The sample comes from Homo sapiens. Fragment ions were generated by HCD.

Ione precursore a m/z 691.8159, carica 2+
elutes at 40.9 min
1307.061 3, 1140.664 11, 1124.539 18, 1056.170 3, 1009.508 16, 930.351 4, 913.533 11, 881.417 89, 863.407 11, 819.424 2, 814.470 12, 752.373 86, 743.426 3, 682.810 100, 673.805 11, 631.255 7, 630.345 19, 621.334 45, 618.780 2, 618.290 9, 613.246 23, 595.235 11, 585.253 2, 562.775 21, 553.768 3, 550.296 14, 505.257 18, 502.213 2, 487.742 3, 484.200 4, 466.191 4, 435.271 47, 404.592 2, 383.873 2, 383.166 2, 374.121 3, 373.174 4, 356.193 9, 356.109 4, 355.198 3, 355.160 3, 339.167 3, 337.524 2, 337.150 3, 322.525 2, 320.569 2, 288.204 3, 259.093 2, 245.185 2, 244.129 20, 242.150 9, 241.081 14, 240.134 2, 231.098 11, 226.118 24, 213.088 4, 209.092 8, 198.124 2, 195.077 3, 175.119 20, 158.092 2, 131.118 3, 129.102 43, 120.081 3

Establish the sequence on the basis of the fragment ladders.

Precursor m/z 691.8159 at 2+ works out to 1381.617 Da neutral mass.

y ladder, starting at 19.018 for water plus a proton, read from the C-terminus:
y1 175.119: +156.101 = R
y2 288.204: +113.085 = L/I
y3 435.271: +147.067 = F
y4 550.296: +115.025 = D
y5 621.334: +71.038 = A
y6 752.373: +131.039 = M
y7 881.417: +129.044 = E
y8 1009.508: +128.091 = K
y9 1124.539: +115.031 = D
MH+ minus the last y ion: 258.09 = possibly E + E

b ions, from the N-terminus, starting at a proton (1.007):
b2 259.093: +258.086 = possibly E + E
b3 374.121: +115.028 = D
b4 502.213: +128.092 = K
b5 631.255: +129.042 = E

These steps get as far as [gap 258.086]DKEMADFLR, leaving the gaps open. L is written for L/I.

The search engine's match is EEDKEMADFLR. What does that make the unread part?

Gap 258.086 -> EE (258.085)
Whole peptide: calculated 1381.618 Da, measured 1381.617.

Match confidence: high, 99%
Ions assigned: imm(F) 120.081 | y1-NH3 158.092 | y1 175.119 | a2 231.098 | b2-H2O 241.081 | int(DK) 244.129 | b2 259.093 | y2 288.204 | int(EDK-H2O) 355.160 | b3-H2O 356.109 | int(EDK) 373.174 | b3 374.121 | y3 435.271 | b4-H2O 484.200 | b4 502.213 | y8²⁺ 505.257 | y4 550.296 | y9-H2O²⁺ 553.768 | y9²⁺ 562.775 | b5-H2O 613.246 | y10-H2O²⁺ 618.290 | y10-NH3²⁺ 618.780 | y5 621.334 | b5 631.255 | prec-H2O²⁺ 682.810 | y6 752.373 | y7-H2O 863.407 | y7 881.417 | b8-H2O 930.351 | y8 1009.508 | y9 1124.539
Looks chimeric with: LQNLVAIPEKEK (2+, m/z 691.40): b2 242.150 | b3 356.193 | y5 630.345 | y6 743.426 | y7 814.470 | y8 913.533 | y10 1140.664